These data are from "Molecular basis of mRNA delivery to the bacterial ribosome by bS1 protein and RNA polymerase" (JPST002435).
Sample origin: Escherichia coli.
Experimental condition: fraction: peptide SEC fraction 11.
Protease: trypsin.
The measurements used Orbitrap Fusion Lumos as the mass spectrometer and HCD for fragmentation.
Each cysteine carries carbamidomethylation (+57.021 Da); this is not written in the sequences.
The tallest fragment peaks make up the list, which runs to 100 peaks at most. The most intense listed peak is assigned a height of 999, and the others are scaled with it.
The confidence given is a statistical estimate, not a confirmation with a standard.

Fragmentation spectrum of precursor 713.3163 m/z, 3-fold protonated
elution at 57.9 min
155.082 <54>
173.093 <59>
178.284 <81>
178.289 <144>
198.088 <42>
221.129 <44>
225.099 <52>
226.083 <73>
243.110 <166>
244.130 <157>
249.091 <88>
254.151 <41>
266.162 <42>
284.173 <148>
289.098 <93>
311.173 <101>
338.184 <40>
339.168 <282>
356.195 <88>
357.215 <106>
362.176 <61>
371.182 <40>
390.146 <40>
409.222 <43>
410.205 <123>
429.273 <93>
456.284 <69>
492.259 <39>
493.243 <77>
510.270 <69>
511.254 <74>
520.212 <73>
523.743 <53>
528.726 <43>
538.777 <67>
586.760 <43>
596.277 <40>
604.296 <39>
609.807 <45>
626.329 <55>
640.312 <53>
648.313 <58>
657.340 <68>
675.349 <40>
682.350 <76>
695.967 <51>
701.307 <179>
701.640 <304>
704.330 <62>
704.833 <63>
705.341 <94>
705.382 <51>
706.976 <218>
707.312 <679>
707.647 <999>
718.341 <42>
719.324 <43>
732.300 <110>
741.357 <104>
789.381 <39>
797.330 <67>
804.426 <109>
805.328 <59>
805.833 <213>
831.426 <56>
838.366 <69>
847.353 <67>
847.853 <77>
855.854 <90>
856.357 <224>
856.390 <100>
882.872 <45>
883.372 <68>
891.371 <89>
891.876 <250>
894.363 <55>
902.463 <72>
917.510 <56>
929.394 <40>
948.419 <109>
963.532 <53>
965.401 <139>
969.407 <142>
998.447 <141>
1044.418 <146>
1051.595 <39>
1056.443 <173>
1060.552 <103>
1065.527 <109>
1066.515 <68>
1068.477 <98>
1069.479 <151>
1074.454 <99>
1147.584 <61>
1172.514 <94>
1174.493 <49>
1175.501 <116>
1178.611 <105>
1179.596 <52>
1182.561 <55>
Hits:
1. QNLATFCQTW(diox)DDENVHK	probable
Mods: dioxidation on W10
Molecular formula: C90H132N26O33S
Precursor mass error: +4.7 ppm
Bond coverage: 11 of 16
Precursor neutral mass: 2136.927 Da
Stretches of unproven order: Q1-N2, C7-Q8, E13-V15, H16-K17
Assigned peaks: 155.08 is internal AT-H2O | 173.09 is internal AT | 225.10 is b2-H2O | 226.08 is b2-NH3 | 243.11 is b2 | 266.16 is y2-H2O | 284.17 is y2 | 289.10 is internal CQ | 338.18 is b3-H2O | 339.17 is b3-NH3 | 356.20 is b3 | 362.18 is y6-H2O²⁺ | 371.18 is y6²⁺ | 390.15 is internal CQT | 409.22 is b4-H2O | 410.21 is b4-NH3 | 510.27 is b5-H2O | 511.25 is b5-NH3 | 528.73 is y8-H2O²⁺ | 626.33 is y5 | 657.34 is b6-H2O | 675.35 is b6 | 707.31 is precursor-H2O³⁺ | 707.65 is precursor-NH3³⁺ | 732.30 is y11²⁺ | 741.36 is y6 | 805.83 is y12²⁺ | 838.37 is y7-H2O | 847.35 is y13-H2O²⁺ | 847.85 is y13-H2O²⁺ iso1 | 856.36 is y13²⁺ | 856.39 is y7 | 882.87 is y14-H2O²⁺ | 883.37 is y14-H2O²⁺ iso1 | 891.88 is y14²⁺ | 948.42 is y15²⁺ | 1056.44 is y8-H2O | 1074.45 is y8 | 1175.50 is y9